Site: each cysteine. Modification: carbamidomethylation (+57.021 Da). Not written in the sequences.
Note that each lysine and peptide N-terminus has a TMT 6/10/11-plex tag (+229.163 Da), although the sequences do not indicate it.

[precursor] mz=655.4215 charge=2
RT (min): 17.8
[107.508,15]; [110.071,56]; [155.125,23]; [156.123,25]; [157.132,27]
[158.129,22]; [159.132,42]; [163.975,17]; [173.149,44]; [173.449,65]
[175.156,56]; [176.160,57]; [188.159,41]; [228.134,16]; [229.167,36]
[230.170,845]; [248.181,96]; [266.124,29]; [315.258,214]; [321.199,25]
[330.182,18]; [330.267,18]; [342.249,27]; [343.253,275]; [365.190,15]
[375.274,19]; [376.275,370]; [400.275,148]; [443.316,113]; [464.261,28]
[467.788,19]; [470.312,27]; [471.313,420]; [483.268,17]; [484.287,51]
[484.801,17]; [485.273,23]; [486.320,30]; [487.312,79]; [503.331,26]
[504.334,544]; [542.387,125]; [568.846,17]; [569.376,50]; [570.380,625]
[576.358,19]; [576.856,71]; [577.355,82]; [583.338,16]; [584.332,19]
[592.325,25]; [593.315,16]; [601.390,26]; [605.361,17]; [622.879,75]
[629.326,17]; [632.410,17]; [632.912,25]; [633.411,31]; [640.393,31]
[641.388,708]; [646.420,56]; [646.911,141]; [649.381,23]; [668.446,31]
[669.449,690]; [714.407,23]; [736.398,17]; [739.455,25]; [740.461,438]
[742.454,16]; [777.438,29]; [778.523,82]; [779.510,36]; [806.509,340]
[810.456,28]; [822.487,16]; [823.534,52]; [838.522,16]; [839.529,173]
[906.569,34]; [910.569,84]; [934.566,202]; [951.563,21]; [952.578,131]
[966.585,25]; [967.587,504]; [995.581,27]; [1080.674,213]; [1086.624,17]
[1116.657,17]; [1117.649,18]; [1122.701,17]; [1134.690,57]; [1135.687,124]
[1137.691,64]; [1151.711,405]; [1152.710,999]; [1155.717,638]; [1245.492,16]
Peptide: LGAVVHQK
Estimated probability: 99%
PTMs: only the fixed ones; Precursor mass error: +0.1 ppm; Share of listed intensity explained: 62%; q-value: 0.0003; Neutral mass: 1308.828 Da; Stretches of unproven order: none
Identified fragments: 110.071: imm(H) | 228.134: internal GAV | 230.170: tag ion | 266.124: internal HQ | 315.258: a1 | 343.253: b1 | 365.190: internal VHQ | 376.275: y1 | 400.275: b2 | 443.316: a3 | 464.261: internal VVHQ | 467.788: b7^2 | 471.313: b3 | 486.320: y2-18 | 487.312: y2-17 | 504.334: y2 | 542.387: a4 | 570.380: b4 | 641.388: y3 | 646.420: prec-18^2 | 646.911: prec-17^2 | 669.449: b5 | 740.461: y4 | 806.509: b6 | 839.529: y5 | 906.569: a7 | 910.569: y6 | 934.566: b7 | 967.587: y7

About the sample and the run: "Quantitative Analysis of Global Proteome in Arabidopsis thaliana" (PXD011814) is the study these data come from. The specimen is from Arabidopsis thaliana. Sample conditions: material: seedling. Digestion enzyme: trypsin. Note that the data were acquired on Q Exactive with HCD fragmentation.